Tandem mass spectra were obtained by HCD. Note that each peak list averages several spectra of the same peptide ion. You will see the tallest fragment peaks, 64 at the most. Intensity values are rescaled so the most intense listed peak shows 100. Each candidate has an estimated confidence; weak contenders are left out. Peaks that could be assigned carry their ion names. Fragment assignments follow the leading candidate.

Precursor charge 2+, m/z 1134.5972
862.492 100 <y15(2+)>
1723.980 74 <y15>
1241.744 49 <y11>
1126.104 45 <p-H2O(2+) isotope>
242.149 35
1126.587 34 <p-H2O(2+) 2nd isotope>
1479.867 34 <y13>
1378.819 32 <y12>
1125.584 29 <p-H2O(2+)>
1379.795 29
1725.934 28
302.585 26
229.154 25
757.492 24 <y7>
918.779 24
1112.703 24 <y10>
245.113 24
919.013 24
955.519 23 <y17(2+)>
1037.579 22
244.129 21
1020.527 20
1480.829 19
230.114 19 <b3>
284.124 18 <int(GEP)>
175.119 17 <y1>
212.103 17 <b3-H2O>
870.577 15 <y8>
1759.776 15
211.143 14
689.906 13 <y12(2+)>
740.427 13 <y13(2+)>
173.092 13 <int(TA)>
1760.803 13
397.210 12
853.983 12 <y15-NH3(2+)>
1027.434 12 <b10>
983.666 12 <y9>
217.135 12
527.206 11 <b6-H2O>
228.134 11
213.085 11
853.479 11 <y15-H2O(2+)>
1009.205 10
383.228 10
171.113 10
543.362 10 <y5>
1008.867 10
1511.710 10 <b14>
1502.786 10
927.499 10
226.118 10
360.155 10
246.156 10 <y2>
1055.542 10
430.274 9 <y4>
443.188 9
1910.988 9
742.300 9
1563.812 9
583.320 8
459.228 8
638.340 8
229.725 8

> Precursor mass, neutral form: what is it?
A neutral mass of 2267.180 Da follows from (m/z − 1.00728) × 2.

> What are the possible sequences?
GTAEGEPFTHEELLTLLALAR
Match confidence: 99%